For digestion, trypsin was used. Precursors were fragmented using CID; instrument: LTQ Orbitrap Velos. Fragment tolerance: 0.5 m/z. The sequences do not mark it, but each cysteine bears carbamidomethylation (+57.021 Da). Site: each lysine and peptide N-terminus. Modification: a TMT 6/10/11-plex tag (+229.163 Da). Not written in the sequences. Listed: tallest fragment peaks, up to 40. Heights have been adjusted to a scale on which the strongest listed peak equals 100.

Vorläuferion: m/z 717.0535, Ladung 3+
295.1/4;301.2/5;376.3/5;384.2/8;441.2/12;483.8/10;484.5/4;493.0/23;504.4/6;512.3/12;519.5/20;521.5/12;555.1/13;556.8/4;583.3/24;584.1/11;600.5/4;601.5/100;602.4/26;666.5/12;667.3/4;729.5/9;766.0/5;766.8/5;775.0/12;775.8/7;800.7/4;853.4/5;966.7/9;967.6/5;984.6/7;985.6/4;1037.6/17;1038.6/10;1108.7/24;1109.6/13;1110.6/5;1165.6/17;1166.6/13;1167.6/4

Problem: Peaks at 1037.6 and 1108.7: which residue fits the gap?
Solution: The difference is 71.1, which corresponds to alanine (A), residue mass 71.0.

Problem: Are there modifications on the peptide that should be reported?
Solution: No, nothing to report.

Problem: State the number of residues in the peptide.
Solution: 17 residues in total.

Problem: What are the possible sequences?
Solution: NTMNYLAAGPSAQPGAK
Confidence: 99%
Other candidates: none found

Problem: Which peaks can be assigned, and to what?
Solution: 301.2 [y4^2+], 376.3 [y1], 483.8 [y8-H2O^2+ or b6^2+], 493.0 [y8^2+], 504.4 [y3], 519.5 [b7^2+], 521.5 [y9^2+], 555.1 [b8^2+], 556.8 [y10^2+], 601.5 [y4], 602.4 [y4 M+1], 666.5 [b11-H2O^2+], 729.5 [y5], 766.0 [b13-H2O^2+], 775.0 [b13^2+], 853.4 [b5], 984.6 [y8], 985.6 [y8 M+1], 1037.6 [b7], 1038.6 [b7 M+1], 1108.7 [b8], 1109.6 [b8 M+1], 1165.6 [b9], 1166.6 [b9 M+1]

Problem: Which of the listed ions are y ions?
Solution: y1, y3, y4, y5, y8, y9 and y10.

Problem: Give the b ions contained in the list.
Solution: b5, b7, b8, b9 and b13.

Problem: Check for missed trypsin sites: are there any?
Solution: None were missed.

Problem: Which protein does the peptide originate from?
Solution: Uncharacterized protein (PCAL00307_LOCUS65, A0A7S3ZIZ9), residues 168 to 184 (shared; other genes: 1).